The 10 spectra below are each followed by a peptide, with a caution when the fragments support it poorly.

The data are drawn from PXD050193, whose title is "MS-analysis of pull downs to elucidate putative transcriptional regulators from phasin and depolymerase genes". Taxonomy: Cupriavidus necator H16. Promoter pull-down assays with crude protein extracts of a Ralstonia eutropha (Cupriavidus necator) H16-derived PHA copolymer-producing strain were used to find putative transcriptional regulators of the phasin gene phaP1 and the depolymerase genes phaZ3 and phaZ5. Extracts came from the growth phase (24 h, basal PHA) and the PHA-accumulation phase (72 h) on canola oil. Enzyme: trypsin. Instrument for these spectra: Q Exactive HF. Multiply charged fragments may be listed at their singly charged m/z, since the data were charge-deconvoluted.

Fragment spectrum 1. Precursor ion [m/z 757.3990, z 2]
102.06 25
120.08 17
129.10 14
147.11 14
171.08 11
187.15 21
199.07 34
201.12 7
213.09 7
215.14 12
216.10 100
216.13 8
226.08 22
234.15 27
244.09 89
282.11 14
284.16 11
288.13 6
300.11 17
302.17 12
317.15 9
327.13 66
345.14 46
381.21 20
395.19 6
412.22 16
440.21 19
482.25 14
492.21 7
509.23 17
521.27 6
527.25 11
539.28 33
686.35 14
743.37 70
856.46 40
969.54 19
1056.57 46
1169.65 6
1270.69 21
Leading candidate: [+57.0215]-GETLSLIGFGTFSK
Est. probability: 0.55
Close rivals: GE[+57.0215]TLSLIGFGTFSK, 0.15
The fragments leave the site open.
Fragment matches, assuming the first: y1 = 147.11; y2 = 234.15; y3 = 381.21; y4 = 482.25; y5 = 539.28; y6 = 686.35; y7 = 743.37; y8 = 856.46; y9 = 969.54; y10 = 1056.57; y11 = 1169.65; y12 = 1270.69; b2 = 244.09; b3 = 345.14; y1-H2O = 129.10; y2-H2O = 216.13; y5-H2O = 521.27; b2-H2O = 226.08; b3-H2O = 327.13; b4-H2O = 440.21; b5-H2O = 527.25; a2 = 216.10; a3 = 317.15; int(TL-CO) = 187.15; int(LS) = 201.12; int(TL) = 215.14; int(TLS-H2O) = 284.16; int(TLS) = 302.17; imm. E = 102.06; imm. F = 120.08

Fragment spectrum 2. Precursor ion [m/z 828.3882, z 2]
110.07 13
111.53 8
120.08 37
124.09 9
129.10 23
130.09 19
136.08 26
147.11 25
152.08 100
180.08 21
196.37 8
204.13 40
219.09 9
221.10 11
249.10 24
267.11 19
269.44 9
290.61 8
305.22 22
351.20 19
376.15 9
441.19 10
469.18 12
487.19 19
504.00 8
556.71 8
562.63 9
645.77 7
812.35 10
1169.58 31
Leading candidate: [+42.0106]-HSGYPGGIYETTFGK
Est. probability: 0.35
Fragment matches: y1 = 147.11; y2 = 204.13; y3 = 351.20; y11 = 1169.58; b1 = 180.08; b2 = 267.11; b4 = 487.19; y1-H2O = 129.10; y1-NH3 = 130.09; b2-H2O = 249.10; b4-H2O = 469.18; a1 = 152.08; imm. H = 110.07; imm. F = 120.08; imm. Y = 136.08

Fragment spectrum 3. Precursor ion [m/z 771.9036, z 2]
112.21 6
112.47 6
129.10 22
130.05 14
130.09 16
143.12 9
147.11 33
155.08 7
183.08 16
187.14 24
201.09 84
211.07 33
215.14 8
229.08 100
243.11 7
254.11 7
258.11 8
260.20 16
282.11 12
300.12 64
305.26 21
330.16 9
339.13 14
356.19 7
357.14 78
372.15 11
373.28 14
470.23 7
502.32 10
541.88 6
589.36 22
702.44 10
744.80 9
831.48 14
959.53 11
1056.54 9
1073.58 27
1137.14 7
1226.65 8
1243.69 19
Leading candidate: [+42.0106]-DAAGLNQELSELLK
Est. probability: 0.85
Precursor error: -0.7 ppm
Source protein: Large ribosomal subunit protein uL29 (rpmC, Q0K627)
Protein positions: 10-23
Taxon: Cupriavidus necator
Fragment matches: y1 = 147.11; y2 = 260.20; y3 = 373.28; y4 = 502.32; y5 = 589.36; y6 = 702.44; y7 = 831.48; y9 = 1073.58; y11 = 1243.69; b2 = 229.08; b3 = 300.12; b4 = 357.14; b5 = 470.23; y1-H2O = 129.10; y1-NH3 = 130.09; b2-H2O = 211.07; b3-H2O = 282.11; b4-H2O = 339.13; a1 = 130.05; a2 = 201.09; int(NQ) = 243.11; int(QE) = 258.11; int(ELS) = 330.16; int(LNQ) = 356.19; int(NQE) = 372.15

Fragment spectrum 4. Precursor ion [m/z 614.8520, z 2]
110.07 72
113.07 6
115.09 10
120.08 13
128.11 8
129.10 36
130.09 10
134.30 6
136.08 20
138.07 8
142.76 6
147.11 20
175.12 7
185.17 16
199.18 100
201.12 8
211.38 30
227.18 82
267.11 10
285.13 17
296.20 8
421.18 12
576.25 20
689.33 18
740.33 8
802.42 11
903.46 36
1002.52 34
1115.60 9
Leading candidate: ILVTLLHEM[+31.9898]K
Est. probability: 0.85
Precursor error: -0.2 ppm
Source protein: Acetyl-CoA acetyltransferase (phaA, P14611)
Protein positions: 358-367
Taxon: Cupriavidus necator
Fragment matches: y1 = 147.11; y4 = 576.25; y5 = 689.33; y6 = 802.42; y7 = 903.46; y8 = 1002.52; b2 = 227.18; y1-H2O = 129.10; y1-NH3 = 130.09; y3-H2O = 421.18; a2 = 199.18; int(VT) = 201.12; int(HE) = 267.11; imm. H = 110.07

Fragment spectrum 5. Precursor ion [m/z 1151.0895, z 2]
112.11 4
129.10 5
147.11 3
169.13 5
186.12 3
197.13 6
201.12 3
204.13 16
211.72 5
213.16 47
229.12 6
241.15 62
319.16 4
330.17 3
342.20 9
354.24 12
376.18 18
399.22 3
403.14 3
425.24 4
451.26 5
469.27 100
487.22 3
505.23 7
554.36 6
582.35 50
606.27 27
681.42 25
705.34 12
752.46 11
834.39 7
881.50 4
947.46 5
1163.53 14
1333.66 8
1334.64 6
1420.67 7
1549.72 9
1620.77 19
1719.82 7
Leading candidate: [+26.0157]-TLIDLVAESGISELEVTEGDGK
Est. probability: 0.90
Precursor error: +0.4 ppm
Source protein: Biotin carboxyl carrier protein of acetyl-CoA carboxylase (accB, Q0K6X5)
Protein positions: 8-29
Taxon: Cupriavidus necator
Fragment matches: y1 = 147.11; y2 = 204.13; y3 = 319.16; y4 = 376.18; y5 = 505.23; y6 = 606.27; y7 = 705.34; y8 = 834.39; y9 = 947.46; y11 = 1163.53; y13 = 1333.66; y14 = 1420.67; y15 = 1549.72; y16 = 1620.77; y17 = 1719.82; b2 = 241.15; b3 = 354.24; b4 = 469.27; b5 = 582.35; b6 = 681.42; b7 = 752.46; b8 = 881.50; y1-H2O = 129.10; y2-H2O = 186.12; y5-H2O = 487.22; b4-H2O = 451.26; a2 = 213.16; a5 = 554.36; int(IS) = 201.12; int(ID) = 229.12; int(ISE) = 330.17; int(LID) = 342.20; int(DLVA) = 399.22; int(TEGD) = 403.14

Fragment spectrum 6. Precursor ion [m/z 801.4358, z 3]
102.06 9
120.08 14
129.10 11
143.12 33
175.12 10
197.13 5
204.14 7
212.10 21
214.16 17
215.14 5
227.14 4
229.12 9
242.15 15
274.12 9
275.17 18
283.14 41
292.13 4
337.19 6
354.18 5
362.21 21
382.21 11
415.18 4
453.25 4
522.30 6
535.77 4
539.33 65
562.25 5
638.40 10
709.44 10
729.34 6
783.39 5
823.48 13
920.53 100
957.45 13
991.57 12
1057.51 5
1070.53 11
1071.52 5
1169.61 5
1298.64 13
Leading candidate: [+57.0215]-LAEDKDLDLVEIAPNAVPPVAR
Est. probability: 0.60
Fragment matches: y1 = 175.12; y5 = 539.33; y6 = 638.40; y7 = 709.44; y8 = 823.48; y9 = 920.53; y10 = 991.57; b2 = 242.15; b6 = 729.34; b8 = 957.45; b9 = 1070.53; b9++ = 535.77; b10 = 1169.61; b11 = 1298.64; y5-NH3 = 522.30; a1 = 143.12; a2 = 214.16; int(VP) = 197.13; int(PN) = 212.10; int(DL) = 229.12; int(APN) = 283.14; int(APNA) = 354.18; int(PNAV) = 382.21; imm. E = 102.06

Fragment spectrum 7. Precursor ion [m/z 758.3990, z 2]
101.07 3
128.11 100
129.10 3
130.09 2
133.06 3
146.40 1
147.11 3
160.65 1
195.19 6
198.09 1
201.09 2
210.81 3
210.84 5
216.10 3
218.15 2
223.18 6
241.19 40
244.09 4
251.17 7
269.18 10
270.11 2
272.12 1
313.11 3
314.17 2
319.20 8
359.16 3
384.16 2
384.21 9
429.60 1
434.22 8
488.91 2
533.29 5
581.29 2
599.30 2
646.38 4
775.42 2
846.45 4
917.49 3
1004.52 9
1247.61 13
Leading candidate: [+42.0106]-LIDQSAAEIVDTAK
Est. probability: 0.80
Fragment matches: y1 = 147.11; y2 = 218.15; y3 = 319.20; y4 = 434.22; y5 = 533.29; y6 = 646.38; y7 = 775.42; y8 = 846.45; y9 = 917.49; y10 = 1004.52; y12 = 1247.61; b2 = 269.18; b3 = 384.21; b5 = 599.30; y1-H2O = 129.10; y1-NH3 = 130.09; b2-H2O = 251.17; b5-H2O = 581.29; a1 = 128.11; a2 = 241.19; int(QS-H2O) = 198.09; int(AE) = 201.09; int(QS) = 216.10; int(DQ) = 244.09; int(AAE) = 272.12; int(AEI) = 314.17; int(SAAE) = 359.16; imm. Q = 101.07

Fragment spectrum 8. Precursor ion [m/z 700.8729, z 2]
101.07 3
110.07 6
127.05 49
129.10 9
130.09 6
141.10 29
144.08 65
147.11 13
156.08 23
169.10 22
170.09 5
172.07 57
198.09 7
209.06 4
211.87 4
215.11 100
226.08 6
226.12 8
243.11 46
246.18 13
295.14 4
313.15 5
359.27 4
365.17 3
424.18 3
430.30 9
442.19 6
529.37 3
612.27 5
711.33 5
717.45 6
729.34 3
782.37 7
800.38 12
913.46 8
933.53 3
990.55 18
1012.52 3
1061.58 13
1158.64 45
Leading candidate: [+57.0215]-NAPAGSESTVAIVK
Est. probability: 0.85
Precursor error: +0.4 ppm
Source protein: Phasin (phaP1, Q0KBV4)
Protein positions: 122-135
Taxon: Cupriavidus necator
Fragment matches: y1 = 147.11; y2 = 246.18; y3 = 359.27; y4 = 430.30; y5 = 529.37; y7 = 717.45; y9 = 933.53; y10 = 990.55; y11 = 1061.58; y12 = 1158.64; b1 = 172.07; b2 = 243.11; y1-H2O = 129.10; y1-NH3 = 130.09; b2-NH3 = 226.08; a1 = 144.08; a2 = 215.11; int(AP-CO) = 141.10; int(AP) = 169.10; int(PAG) = 226.12; int(PAGS) = 313.15; int(PAGSE) = 442.19

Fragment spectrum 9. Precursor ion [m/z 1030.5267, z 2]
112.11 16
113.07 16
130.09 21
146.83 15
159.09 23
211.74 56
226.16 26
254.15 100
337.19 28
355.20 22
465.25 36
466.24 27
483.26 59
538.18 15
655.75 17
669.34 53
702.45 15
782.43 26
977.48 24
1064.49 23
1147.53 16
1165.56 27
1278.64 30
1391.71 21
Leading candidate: [+26.0157]-INTQWLLTSGTTEANAWK
Est. probability: 0.40
Fragment matches: y9 = 977.48; y10 = 1064.49; y11 = 1165.56; y12 = 1278.64; y13 = 1391.71; b2 = 254.15; b3 = 355.20; b4 = 483.26; b5 = 669.34; b6 = 782.43; y1-NH3 = 130.09; y11-H2O = 1147.53; b3-H2O = 337.19; b4-H2O = 465.25; b4-NH3 = 466.24; a1 = 112.11; a2 = 226.16; imm. W = 159.09

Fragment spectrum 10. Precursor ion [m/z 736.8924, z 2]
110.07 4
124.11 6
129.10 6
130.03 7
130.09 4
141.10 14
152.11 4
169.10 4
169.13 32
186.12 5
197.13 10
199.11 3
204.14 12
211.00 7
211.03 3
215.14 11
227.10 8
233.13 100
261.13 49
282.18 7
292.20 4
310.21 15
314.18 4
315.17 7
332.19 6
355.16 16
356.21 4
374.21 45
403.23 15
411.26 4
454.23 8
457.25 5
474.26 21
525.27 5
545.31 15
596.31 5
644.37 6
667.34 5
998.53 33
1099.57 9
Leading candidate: none found